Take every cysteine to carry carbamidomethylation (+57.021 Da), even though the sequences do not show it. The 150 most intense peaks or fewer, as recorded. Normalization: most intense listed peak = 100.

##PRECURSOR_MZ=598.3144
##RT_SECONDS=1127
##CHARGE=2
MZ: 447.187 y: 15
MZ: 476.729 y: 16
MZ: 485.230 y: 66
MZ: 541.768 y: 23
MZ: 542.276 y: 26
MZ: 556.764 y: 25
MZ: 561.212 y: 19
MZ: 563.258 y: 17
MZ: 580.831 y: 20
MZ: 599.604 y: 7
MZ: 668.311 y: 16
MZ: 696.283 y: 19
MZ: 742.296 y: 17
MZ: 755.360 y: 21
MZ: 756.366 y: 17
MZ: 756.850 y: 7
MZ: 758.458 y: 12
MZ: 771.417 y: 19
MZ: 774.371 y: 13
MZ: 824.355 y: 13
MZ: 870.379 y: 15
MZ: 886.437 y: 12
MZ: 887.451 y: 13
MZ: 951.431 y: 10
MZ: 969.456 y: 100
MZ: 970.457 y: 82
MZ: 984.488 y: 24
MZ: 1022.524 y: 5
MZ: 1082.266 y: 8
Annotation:
* 668.311 = y5
* 755.360 = y6 +S
* 870.379 = y7 +D
* 969.456 = y8 +V
* 485.230 = y8^2
* 541.768 = y9^2 +I
* 771.417 = b7
* 886.437 = b8 +D
* 951.431 = y8-18
* 756.366 = y6 isotope
* 970.457 = y8 isotope
Ranking: {"IIVDSKDDYK": 0.99}
PTMs: none; Calculated mass: 1194.6132 Da; Mass error: +0.9 ppm; Share of listed intensity explained: 58%; Bond coverage: 7 of 9; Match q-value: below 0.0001

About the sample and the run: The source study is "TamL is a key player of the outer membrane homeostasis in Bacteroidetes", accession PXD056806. The sample was prepared from Flavobacterium johnsoniae. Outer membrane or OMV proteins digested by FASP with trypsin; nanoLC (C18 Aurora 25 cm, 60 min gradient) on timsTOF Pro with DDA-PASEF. Sample conditions: medium: CYE medium. The digestion used trypsin. Note that the instrument was timsTOF Pro.